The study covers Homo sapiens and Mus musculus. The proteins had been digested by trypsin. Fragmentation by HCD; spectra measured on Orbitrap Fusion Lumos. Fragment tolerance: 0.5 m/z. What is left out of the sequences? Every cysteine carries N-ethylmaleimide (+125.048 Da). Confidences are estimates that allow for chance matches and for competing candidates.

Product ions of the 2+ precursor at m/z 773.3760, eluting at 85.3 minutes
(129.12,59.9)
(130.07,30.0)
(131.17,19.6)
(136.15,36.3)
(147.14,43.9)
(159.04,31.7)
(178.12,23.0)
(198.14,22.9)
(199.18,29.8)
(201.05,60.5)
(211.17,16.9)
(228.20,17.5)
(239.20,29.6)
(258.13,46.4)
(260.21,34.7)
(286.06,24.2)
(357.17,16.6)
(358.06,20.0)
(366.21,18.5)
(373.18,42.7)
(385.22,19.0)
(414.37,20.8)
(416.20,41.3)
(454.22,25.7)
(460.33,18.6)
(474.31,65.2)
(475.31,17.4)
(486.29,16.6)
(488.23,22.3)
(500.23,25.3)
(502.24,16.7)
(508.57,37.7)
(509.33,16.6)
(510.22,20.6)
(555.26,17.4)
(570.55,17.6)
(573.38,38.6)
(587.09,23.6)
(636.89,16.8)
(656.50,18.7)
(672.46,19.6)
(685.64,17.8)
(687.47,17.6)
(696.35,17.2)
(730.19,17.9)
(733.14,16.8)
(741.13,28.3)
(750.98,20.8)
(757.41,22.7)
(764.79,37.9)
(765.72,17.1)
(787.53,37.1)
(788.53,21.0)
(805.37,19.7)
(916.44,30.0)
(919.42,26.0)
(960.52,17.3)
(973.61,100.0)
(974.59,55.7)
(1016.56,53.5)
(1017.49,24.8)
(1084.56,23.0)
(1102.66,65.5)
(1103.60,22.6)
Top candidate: ASGCEGEDVVTLLK [0.99]
Chemical formula: C65H108N16O25S
Intensity explained: 43%
Cleavages seen: 11 of 13
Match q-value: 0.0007
Neutral mass: 1544.737 Da
Order not shown by the fragments: A1-S2, G3-C4
Assigned peaks: {"147.14": "y1", "260.21": "y2", "373.18": "y3", "474.31": "y4", "573.38": "y5", "672.46": "y6", "787.53": "y7", "916.44": "y8", "973.61": "y9", "1102.66": "y10", "159.04": "b2", "129.12": "y1-H2O", "1084.56": "y10-H2O", "198.14": "b3-H2O", "555.26": "b5-H2O", "416.20": "a4", "475.31": "y4 13C", "788.53": "y7 13C", "974.59": "y9 13C", "1103.60": "y10 13C"}